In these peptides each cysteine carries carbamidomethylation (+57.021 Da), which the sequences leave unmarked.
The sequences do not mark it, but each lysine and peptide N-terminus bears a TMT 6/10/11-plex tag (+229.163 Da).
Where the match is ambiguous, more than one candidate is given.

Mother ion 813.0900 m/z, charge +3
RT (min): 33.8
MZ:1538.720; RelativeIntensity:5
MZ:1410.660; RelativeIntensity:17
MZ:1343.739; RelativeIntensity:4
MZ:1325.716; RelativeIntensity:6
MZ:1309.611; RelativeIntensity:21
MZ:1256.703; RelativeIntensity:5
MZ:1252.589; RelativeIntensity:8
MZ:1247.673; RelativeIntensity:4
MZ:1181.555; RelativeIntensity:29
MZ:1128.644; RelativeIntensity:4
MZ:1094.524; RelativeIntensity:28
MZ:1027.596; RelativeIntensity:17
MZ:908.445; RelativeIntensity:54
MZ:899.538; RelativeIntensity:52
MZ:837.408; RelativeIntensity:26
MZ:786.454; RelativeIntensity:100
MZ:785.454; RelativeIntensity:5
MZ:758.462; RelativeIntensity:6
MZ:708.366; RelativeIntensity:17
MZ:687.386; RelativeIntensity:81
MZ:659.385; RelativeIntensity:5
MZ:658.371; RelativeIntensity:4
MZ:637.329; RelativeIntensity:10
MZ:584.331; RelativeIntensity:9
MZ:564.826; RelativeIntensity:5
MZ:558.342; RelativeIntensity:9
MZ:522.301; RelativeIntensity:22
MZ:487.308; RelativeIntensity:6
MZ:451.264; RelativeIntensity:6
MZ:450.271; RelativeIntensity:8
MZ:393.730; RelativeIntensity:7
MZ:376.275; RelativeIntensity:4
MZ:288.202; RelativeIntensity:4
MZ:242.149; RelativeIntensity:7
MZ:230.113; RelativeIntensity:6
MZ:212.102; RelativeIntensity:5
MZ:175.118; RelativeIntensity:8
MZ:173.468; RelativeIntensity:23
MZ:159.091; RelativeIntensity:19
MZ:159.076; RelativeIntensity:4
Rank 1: SLGAEVIQTGASWAEADAYLR 99%
Modified residues: only the fixed ones
Formula: C105[13C]4H170N27[15N]O35
Theoretical neutral mass: 2436.2488 Da
Precursor error: -0.3 ppm
Share of listed intensity explained: 89%
Bonds covered: 18 of 20
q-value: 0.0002
Protein: L-serine ammonia-lyase (CTHT_0061490, G0SFB8)
Residues: 61-81
Species: Chaetomium thermophilum
Measured neutral mass: 2436.248 Da
Fragment ions: y1 175.118, y2 288.202, y3 451.264, y4 522.301, y5 637.329, y6 708.366, y7 837.408, y8 908.445, y9 1094.524, y10 1181.555, y11 1252.589, y12 1309.611, y13 1410.660, y14 1538.720, b3 487.308, b4 558.342, b5 687.386, b6 786.454, b7 899.538, b8 1027.596, b9 1128.644, b11 1256.703, b12 1343.739, b12-18 1325.716, a6 758.462, internal-TG 159.076, internal-QT-18 212.102, internal-QT 230.113, internal-IQ 242.149, immonium W 159.091

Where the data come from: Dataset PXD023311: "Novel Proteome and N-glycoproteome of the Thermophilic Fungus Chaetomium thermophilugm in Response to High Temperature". Species: Thermochaetoides thermophila. Recorded for this sample: strain: CGMCC 3.17990; material: mycelium; medium: CCM medium; time: 3 days growth; temperature: 30, 50 and 55 °C mixed in one TMT set; fraction: 3. Digestion enzyme: trypsin. Instrument: Q Exactive Plus, HCD.